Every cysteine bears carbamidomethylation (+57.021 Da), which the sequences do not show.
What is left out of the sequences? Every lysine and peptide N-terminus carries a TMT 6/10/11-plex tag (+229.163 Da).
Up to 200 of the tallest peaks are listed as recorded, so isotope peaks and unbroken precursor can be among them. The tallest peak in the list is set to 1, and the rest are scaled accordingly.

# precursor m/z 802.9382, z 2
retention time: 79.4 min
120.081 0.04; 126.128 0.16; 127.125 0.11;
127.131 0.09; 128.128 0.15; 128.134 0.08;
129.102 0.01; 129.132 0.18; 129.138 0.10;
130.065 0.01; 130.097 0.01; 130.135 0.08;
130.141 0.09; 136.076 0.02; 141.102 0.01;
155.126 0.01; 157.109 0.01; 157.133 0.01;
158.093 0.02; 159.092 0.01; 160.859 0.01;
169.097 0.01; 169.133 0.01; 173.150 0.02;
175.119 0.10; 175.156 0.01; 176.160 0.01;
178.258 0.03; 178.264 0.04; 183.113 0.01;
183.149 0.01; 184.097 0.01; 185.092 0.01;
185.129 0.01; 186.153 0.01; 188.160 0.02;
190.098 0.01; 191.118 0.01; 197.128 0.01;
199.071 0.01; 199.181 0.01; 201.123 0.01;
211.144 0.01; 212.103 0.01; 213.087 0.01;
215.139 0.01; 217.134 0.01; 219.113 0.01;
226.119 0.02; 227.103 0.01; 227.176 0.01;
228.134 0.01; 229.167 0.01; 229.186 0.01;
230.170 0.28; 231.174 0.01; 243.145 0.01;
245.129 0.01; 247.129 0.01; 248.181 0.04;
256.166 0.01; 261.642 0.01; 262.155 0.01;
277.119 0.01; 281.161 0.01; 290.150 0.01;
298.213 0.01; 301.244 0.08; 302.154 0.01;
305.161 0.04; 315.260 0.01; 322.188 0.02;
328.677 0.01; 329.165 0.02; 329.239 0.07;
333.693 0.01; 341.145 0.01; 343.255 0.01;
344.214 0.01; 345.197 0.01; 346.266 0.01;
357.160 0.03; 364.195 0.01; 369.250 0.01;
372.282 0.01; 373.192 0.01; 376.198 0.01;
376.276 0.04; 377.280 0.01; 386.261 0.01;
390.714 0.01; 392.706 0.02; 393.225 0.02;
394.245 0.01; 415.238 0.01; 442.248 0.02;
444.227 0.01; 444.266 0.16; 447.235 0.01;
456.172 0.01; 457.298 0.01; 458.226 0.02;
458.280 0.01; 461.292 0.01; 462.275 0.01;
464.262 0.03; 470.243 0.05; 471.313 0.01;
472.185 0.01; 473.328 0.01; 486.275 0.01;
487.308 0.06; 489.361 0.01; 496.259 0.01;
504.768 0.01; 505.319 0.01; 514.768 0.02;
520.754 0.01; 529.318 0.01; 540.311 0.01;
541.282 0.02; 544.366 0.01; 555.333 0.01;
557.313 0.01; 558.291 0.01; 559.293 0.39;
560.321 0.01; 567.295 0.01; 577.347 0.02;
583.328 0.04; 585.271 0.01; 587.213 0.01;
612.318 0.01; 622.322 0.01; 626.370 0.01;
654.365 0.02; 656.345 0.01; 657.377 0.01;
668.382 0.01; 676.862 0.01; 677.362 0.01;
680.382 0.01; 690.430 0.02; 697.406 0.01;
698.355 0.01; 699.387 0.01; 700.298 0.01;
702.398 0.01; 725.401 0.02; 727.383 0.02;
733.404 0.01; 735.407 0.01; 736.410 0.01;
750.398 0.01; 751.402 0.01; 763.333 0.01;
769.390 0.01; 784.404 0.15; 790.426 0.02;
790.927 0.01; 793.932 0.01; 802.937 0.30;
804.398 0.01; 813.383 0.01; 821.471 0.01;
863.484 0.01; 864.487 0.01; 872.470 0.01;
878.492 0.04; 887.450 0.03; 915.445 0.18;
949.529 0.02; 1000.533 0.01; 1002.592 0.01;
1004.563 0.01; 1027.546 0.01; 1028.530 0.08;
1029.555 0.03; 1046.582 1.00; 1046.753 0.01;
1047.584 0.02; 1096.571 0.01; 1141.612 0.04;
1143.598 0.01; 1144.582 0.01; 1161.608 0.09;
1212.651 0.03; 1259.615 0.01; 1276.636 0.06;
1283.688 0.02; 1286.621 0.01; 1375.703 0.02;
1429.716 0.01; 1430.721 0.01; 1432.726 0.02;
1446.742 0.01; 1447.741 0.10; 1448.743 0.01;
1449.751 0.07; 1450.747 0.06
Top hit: VDDPAGMLLAAFR
Reliability: 99%
Chemical formula: C69[13C]4H118N17[15N]O20S | Monoisotopic mass: 1603.8595 Da | Precursor error: +1.5 ppm | Explained intensity: 78% | Bonds covered: 12 of 12 | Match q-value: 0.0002 | Stretches of unproven order: none
Labelled peaks:
1046.582 y_10
559.293 b_3
802.937 precursor^2
230.170 whole tag
129.132 tag reporter
915.445 b_7
126.128 tag reporter
444.266 b_2
784.404 b_6
128.128 tag reporter
127.125 tag reporter
129.138 tag reporter
175.119 y_1
1161.608 y_11
127.131 tag reporter
130.141 tag reporter
128.134 tag reporter
1028.530 b_8
130.135 tag reporter
301.244 a_1
329.239 b_1
1276.636 y_12
470.243 int. PAGML
120.081 Imm-F
1141.612 b_9
878.492 y_8
583.328 int. PAGMLL
305.161 y_2-17
357.160 int. PAGM
464.262 y_4
1029.555 y_10-17
887.450 a_7
1212.651 b_10
1047.584 y_10 isotope
577.347 y_5
158.093 y_1-17
949.529 y_9
727.383 b_5
1283.688 b_11
322.188 y_2
393.225 y_3
541.282 b_3-18
690.430 y_6
226.119 int. PAG
821.471 y_7
191.118 int. AF-28
376.198 y_3-17
793.932 precursor-18^2
302.154 int. GML
1000.533 a_8
1143.598 y_11-18
447.235 y_4-17
231.174 whole tag isotope
699.387 a_5
1144.582 y_11-17
227.176 int. LL
185.129 int. LA
656.345 b_4
169.097 int. PA
219.113 int. AF
256.166 int. LAA
199.181 int. LL-28
373.192 int. AGML
298.213 int. LLA
213.087 int. DP
415.238 int. GMLL
157.109 y_1-18
560.321 y_5-17
157.133 int. LA-28
141.102 int. PA-28
1259.615 y_12-17
341.145 int. DPAG
185.092 int. DP-28
369.250 int. LLAA
290.150 int. AAF

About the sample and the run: The sample originates from Cricetulus griseus. Sample conditions: tmt channels: CHO-K1-IgG cells, CHL-YN-IgG cells, lung tissue (triplicates); fraction: 12. Digestion: trypsin. Instrument = Orbitrap Fusion Lumos; fragmentation = HCD.